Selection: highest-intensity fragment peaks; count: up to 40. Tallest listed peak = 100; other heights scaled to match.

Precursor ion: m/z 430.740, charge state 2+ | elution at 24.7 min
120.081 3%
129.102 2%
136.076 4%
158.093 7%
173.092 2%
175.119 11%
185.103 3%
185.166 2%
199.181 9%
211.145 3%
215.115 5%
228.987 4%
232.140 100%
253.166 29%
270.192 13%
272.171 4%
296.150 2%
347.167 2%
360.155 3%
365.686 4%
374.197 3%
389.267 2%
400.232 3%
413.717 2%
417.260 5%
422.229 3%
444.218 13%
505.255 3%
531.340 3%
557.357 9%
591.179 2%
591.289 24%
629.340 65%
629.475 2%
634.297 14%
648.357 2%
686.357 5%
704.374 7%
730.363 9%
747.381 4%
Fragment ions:
175.119 → y1
232.140 → y2
347.167 → y3
444.218 → y4
591.289 → y5
296.150 → y5++
747.381 → y6
374.197 → y6++
270.192 → b2
417.260 → b3
629.340 → b5
686.357 → b6
158.093 → y1-NH3
215.115 → y2-NH3
730.363 → y6-NH3
365.686 → y6-NH3++
253.166 → b2-NH3
400.232 → b3-NH3
389.267 → a3
422.229 → precursor-NH3++
360.155 → internal FPD
120.081 → immonium F
First choice: IRFPDGR
ID confidence: 99%
Monoisotopic mass: 859.4664 Da | Intensity explained: 80% | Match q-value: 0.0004

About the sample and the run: The sample: organism: Metallosphaera javensis; material: whole cells; treatment: none (host monoculture). For digestion, trypsin was used. Instrument: Orbitrap Exploris 480; fragmentation: HCD.